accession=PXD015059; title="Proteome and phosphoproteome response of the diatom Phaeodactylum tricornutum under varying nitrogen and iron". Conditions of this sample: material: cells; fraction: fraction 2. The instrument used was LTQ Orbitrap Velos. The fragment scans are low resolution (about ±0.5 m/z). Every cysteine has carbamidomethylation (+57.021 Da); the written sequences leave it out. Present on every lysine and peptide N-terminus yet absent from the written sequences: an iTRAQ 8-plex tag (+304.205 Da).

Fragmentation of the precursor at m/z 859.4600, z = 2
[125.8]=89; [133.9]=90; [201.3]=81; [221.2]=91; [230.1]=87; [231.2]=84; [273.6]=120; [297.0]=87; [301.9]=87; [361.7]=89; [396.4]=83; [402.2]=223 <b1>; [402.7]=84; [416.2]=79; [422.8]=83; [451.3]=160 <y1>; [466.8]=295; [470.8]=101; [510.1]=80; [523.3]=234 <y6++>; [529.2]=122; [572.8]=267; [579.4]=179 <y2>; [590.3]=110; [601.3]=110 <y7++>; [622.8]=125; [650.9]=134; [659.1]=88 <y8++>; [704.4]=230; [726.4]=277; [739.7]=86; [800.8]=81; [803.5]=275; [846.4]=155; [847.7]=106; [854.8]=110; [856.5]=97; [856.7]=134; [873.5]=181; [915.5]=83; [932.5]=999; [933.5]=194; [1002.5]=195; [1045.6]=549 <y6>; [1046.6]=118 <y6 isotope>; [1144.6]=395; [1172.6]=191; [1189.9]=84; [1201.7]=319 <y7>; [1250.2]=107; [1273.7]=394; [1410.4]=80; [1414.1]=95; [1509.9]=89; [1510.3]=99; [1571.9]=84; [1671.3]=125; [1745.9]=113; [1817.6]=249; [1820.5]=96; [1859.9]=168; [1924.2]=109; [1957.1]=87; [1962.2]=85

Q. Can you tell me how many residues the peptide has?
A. It has 9 residues.

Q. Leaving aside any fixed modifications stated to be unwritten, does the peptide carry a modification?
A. Yes, the peptide has phosphorylation on T4.

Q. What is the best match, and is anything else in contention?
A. PDRT(ph)EVGQK, 95%

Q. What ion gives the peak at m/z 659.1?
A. The peak at m/z 659.1 belongs to y8++, i.e. the last 8 residues (DRTEVGQK), charge 2+.

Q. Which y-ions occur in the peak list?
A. y1, y2, y6, y7 and y8.

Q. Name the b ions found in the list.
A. b1.